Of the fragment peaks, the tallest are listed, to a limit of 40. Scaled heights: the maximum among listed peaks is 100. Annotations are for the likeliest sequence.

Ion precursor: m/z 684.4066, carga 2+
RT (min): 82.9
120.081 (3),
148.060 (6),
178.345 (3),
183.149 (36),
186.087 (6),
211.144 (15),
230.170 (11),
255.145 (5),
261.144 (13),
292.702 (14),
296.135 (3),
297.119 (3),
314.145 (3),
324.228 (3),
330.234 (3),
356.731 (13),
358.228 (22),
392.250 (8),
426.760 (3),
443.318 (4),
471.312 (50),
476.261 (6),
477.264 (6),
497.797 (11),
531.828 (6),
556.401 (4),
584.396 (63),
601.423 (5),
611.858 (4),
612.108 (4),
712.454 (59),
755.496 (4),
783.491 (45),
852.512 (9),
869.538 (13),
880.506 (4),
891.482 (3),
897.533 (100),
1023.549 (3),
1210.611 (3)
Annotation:
* 148.060 = y_1 +E
* 261.144 = y_2 +L
* 358.228 = b_1 +(+229.16)-Q
* 471.312 = b_2 +L
* 584.396 = b_3 +L
* 712.454 = b_4 +Q
* 783.491 = b_5 +A
* 897.533 = b_6 +N
* 880.506 = b_6-NH3
* 330.234 = a_1
* 443.318 = a_2
* 556.401 = a_3
* 755.496 = a_5
* 869.538 = a_6
* 183.149 = internal PI-CO
* 186.087 = internal AN
* 211.144 = internal PI
* 314.145 = internal QAN
* 324.228 = internal PIL
* 230.170 = tag ion
Best match: (+229.16)-QLLQANPILE
Confidence in the match: likely, 80%
Competing matches: (+229.16)-QIIQANPLLE [long shot, 20%]
The sequence fits with Ile and with Leu.
Observed mass: 1366.799 Da

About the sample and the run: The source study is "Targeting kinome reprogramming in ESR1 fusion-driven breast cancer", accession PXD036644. The study covers Homo sapiens and Mus musculus. Sample conditions: material: patient-derived xenograft tumor; clinical group: ER-positive breast cancer; fraction: 04. Proteins were subjected to digestion with trypsin. Run on LTQ Orbitrap, fragmented with HCD.